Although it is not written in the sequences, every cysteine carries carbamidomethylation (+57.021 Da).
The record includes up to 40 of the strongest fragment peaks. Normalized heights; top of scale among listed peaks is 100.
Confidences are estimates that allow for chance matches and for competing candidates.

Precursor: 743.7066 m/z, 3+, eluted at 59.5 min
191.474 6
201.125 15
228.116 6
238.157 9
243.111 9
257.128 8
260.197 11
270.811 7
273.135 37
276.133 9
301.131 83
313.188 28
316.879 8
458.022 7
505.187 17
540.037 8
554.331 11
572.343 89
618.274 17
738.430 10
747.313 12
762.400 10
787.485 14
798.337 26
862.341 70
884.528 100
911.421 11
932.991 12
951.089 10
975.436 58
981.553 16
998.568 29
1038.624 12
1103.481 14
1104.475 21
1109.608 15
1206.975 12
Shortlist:
1. HYGM[Oxidation]LEDIQQNPSKPTNLK 65%
2. HYGM[Oxidation]LEDIQQNPSKPTNIK 35%
Measured neutral mass: 2228.098 Da
Ion assignments, assuming the first:
- 243.111: internal QN
- 257.128: internal QQ
- 260.197: y2+
- 273.135: a2+
- 301.131: b2+
- 313.188: internal PSK
- 505.187: b4+
- 554.331: y5-H2O+
- 572.343: y5+
- 618.274: b5+
- 747.313: b6+
- 862.341: b7+
- 884.528: y8+
- 975.436: b8+
- 981.553: y9-NH3+
- 998.568: y9+
- 1103.481: b9+
- 1109.608: y10-NH3+

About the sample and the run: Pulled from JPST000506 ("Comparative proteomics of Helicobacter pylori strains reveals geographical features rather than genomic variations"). Conditions of this sample: organism: Helicobacter pylori. Cleaved with trypsin.